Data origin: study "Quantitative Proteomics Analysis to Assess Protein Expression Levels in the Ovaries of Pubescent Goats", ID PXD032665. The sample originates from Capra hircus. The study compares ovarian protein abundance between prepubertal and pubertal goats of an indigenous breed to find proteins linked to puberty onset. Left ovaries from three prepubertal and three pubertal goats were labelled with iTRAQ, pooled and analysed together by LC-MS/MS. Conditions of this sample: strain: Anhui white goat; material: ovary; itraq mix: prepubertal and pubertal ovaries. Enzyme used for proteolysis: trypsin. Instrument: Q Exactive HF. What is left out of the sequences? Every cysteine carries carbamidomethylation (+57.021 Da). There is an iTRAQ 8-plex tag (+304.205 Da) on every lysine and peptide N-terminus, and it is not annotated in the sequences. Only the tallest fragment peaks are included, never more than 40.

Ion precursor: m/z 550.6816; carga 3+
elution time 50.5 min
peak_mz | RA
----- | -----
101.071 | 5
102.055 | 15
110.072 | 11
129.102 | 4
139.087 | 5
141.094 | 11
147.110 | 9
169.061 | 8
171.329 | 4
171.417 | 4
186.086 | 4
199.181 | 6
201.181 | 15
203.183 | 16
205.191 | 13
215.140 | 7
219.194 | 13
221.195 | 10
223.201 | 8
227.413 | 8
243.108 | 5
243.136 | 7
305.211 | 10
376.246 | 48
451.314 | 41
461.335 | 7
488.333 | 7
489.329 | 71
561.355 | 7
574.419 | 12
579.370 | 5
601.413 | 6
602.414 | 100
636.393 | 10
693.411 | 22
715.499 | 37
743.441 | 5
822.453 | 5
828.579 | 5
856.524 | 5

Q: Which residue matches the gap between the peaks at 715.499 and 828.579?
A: Here the gap is 113.080, a match for leucine or isoleucine (L/I) with its residue mass of 113.084.

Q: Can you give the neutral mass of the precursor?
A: In daltons, 1649.023, from (m/z − 1.00728) × 3.

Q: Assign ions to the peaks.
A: 451.31 -> y1 | 579.37 -> y2 | 636.39 -> y3 | 693.41 -> y4 | 822.45 -> y5 | 376.25 -> b1 | 489.33 -> b2 | 602.41 -> b3 | 715.50 -> b4 | 828.58 -> b5 | 461.34 -> a2 | 574.42 -> a3 | 186.09 -> GQ internal | 243.11 -> GGQ internal | 101.07 -> imm(Q) | 102.06 -> imm(E) | 305.21 -> tag ion

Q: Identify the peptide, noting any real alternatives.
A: ALLILEGGQK
Reliability: 99%

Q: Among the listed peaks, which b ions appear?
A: b1, b2, b3, b4 and b5.

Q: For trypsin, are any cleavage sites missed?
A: No missed sites.